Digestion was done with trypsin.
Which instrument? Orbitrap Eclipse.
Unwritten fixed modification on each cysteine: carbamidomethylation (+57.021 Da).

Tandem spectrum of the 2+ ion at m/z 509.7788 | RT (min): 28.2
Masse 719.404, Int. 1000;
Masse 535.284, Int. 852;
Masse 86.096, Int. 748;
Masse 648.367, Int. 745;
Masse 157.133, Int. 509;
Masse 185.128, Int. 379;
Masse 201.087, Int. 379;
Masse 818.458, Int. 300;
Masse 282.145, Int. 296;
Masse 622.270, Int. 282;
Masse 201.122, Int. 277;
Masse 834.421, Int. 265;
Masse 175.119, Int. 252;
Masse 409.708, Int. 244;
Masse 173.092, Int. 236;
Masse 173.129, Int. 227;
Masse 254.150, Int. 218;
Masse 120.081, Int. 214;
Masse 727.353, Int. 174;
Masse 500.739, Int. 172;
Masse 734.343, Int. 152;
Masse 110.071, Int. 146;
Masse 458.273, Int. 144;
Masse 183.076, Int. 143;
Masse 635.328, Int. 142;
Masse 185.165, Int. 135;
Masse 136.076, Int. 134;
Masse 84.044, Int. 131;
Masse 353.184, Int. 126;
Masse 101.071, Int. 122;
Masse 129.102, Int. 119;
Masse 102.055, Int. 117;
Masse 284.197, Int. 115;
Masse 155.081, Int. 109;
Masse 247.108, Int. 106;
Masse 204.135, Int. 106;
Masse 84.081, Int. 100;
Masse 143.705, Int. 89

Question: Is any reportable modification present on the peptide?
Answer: None.

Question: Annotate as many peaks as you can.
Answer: 175.119 [y1 +R] | 535.284 [y5] | 648.367 [y6 +L] | 719.404 [y7 +A] | 201.087 [b2 +EA] | 183.076 [b2-H2O] | 282.145 [b3-H2O] | 353.184 [b4-H2O] | 102.055 [a1] | 173.092 [a2] | 157.133 [AL-CO internal] | 173.129 [LS-CO internal] | 185.128 [AL internal] | 201.122 [LS internal] | 284.197 [VAL internal] | 84.044 [E-H2O immonium] | 86.096 [L/I immonium]

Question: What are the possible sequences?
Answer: EAVALSSSVR
Certainty: 99%

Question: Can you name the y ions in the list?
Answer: y1, y5, y6 and y7.

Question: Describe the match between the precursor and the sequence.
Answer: m/z calculated: 509.7800. Resulting error: -2.4 ppm.